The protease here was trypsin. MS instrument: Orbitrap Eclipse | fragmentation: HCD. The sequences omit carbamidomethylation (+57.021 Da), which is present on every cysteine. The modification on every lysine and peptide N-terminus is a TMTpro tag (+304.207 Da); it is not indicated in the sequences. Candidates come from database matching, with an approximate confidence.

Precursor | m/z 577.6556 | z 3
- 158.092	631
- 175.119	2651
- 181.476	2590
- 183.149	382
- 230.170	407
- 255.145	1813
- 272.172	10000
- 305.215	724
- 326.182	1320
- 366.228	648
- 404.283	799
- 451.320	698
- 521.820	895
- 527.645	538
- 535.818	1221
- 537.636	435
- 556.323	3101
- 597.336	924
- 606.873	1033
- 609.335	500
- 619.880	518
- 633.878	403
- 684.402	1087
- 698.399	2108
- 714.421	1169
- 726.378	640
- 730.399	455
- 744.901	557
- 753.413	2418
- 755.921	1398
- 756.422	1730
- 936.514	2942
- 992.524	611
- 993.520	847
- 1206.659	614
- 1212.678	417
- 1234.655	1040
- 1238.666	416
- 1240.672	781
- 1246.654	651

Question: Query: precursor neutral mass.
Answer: Applying (m/z − 1.00728) × 3 yields 1729.945 Da.

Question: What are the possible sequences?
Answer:
  VNGRPLEM(ox)IEPR (secure, 99%)

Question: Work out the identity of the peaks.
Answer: 158.092: y1-NH3; 175.119: y1; 255.145: y2-NH3; 272.172: y2; 305.215: tag ion; 366.228: b4^2; 404.283: b1; 535.818: b7^2; 556.323: parent-CH4SO^3; 597.336: y5-CH4SO; 609.335: b8^2; 714.421: b4-NH3; 726.378: y6-CH4SO; 730.399: b10^2; 936.514: y8-CH4SO

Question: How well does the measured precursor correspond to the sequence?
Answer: That is an error of -1.2 ppm, since the calculated m/z is 577.6563.

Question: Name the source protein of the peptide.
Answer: Small ribosomal subunit protein uS9 (RPS16, P62249, Homo sapiens), residues 34 to 45 (not unique: other genes encoding it, 1).

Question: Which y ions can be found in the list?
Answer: y1 and y2.